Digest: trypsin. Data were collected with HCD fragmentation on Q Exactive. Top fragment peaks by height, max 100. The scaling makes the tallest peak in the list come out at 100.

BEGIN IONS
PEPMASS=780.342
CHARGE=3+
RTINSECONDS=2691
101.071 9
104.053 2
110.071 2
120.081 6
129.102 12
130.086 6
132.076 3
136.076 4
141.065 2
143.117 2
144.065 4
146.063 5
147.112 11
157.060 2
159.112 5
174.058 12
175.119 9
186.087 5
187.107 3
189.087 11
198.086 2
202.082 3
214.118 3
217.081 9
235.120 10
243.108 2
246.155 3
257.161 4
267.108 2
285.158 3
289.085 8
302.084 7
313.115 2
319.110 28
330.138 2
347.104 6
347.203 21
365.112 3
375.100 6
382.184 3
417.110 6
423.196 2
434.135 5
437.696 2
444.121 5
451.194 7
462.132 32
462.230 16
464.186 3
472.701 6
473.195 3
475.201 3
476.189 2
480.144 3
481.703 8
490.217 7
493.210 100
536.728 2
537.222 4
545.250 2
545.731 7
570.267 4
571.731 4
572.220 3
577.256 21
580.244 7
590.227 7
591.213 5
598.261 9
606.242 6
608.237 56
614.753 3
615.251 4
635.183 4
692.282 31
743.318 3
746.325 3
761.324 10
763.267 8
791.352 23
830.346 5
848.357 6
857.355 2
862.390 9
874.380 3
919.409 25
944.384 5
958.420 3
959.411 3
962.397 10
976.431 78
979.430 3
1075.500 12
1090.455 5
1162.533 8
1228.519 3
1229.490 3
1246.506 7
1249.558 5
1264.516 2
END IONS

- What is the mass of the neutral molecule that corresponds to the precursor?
  2338.004 Da, obtained as 3 × (m/z − 1.00728).

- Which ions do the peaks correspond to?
  y1 at 175.12; y2 at 246.16; y3 at 347.20; y4 at 462.23; y5 at 577.26; y6 at 692.28; y7 at 791.35; y8 at 862.39; y9 at 919.41; y10 at 976.43; y11 at 1075.50; y12 at 1162.53; y13 at 1249.56; b2 at 217.08; b4 at 451.19; b5 at 598.26; b6 at 761.32; b7 at 848.36; b8 at 962.40; b8^2+ at 481.70; b9 at 1090.46; b9^2+ at 545.73; b11 at 1264.52; y10-H2O at 958.42; y10-NH3 at 959.41; b6-H2O at 743.32; b7-H2O at 830.35; b8-H2O at 944.38; b8-H2O^2+ at 472.70; b9-H2O^2+ at 536.73; b9-NH3^2+ at 537.22; b11-H2O at 1246.51; a2 at 189.09; a4 at 423.20; a5 at 570.27; int. SV-CO at 159.11; int. GGA at 186.09; int. SV at 187.11; int. SN at 202.08; int. VGG at 214.12; int. PH at 235.12; int. NQ at 243.11; int. VGGA at 285.16; int. SNQ at 330.14; int. PHF at 382.18; int. PHFY at 545.25; int. PHFYSN at 746.33; Q immonium at 101.07; H immonium at 110.07; F immonium at 120.08; Y immonium at 136.08

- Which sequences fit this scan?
  1) DTPHFYSNQSSVGGAVDDDTAR	99%

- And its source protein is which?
  LD18192p (B3DNL8), residues 615 to 636 (not unique: other genes encoding it, 1).